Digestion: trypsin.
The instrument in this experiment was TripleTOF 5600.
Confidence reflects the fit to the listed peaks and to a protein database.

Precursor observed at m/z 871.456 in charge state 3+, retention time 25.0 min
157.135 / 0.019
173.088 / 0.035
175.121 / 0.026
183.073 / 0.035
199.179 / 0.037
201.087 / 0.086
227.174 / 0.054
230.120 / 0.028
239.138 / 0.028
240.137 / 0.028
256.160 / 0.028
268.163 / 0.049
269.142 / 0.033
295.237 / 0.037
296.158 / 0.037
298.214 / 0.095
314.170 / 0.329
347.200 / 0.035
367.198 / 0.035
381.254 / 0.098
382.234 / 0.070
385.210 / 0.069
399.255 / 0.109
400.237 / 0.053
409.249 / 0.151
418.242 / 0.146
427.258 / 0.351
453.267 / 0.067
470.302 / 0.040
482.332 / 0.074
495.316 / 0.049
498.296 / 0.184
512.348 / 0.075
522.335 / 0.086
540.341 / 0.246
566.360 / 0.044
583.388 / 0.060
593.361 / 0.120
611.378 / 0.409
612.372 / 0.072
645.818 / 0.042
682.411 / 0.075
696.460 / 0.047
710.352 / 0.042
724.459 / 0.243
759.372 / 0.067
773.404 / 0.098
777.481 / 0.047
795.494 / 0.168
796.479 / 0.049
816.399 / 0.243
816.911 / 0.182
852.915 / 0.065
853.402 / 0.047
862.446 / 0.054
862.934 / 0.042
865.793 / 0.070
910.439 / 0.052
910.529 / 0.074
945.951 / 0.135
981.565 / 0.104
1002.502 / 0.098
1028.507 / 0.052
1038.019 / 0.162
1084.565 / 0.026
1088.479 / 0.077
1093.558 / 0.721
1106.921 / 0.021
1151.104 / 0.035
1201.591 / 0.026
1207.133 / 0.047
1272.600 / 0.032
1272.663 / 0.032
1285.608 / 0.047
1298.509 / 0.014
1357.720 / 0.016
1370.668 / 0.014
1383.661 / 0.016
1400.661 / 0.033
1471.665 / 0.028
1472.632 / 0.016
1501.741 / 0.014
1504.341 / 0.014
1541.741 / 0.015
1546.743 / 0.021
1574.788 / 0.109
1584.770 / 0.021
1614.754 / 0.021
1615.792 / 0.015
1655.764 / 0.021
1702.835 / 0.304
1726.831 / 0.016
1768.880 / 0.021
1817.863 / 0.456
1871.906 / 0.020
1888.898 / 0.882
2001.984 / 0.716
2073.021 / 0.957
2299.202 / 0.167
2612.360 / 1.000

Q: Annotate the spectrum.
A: {"175.121": "y1+", "347.200": "y3+", "418.242": "y4+", "759.372": "y14++", "1574.788": "y15+", "816.399": "y16++", "1702.835": "y17+", "1817.863": "y18+", "1888.898": "y19+", "2001.984": "y20+", "2073.021": "y21+", "1093.558": "y22++", "2299.202": "y23+", "201.087": "b2+", "314.170": "b3+", "427.258": "b4+", "540.341": "b5+", "611.378": "b6+", "724.459": "b7+", "795.494": "b8+", "910.529": "b9+", "981.565": "b10+", "400.237": "y4-H2O+", "1088.479": "y10-NH3+", "1201.591": "y11-NH3+", "1272.600": "y12-NH3+", "1400.661": "y13-H2O+", "1614.754": "y16-NH3+", "1871.906": "y19-NH3+", "1028.507": "y21-NH3++", "1084.565": "y22-H2O++", "183.073": "b2-H2O+", "296.158": "b3-H2O+", "409.249": "b4-H2O+", "522.335": "b5-H2O+", "593.361": "b6-H2O+", "777.481": "b8-H2O+", "512.348": "a5+", "865.793": "p-NH3+++", "2612.360": "p+", "199.179": "int LL-CO", "227.174": "int LL", "298.214": "int ALL", "385.210": "int EALA"}

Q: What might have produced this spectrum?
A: EALLLAIADAGGVEALASEREDATAR (almost certain)

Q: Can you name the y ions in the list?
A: y1, y3, y4, y14, y15, y16, y17, y18, y19, y20, y21, y22 and y23.

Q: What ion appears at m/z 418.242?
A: m/z 418.242 is identified as y4+, representing the last 4 residues (ATAR), charge 1+.

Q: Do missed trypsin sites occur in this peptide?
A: The missed-cleavage count is 1, with no cut after R20.

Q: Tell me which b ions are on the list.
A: b2, b3, b4, b5, b6, b7, b8, b9 and b10.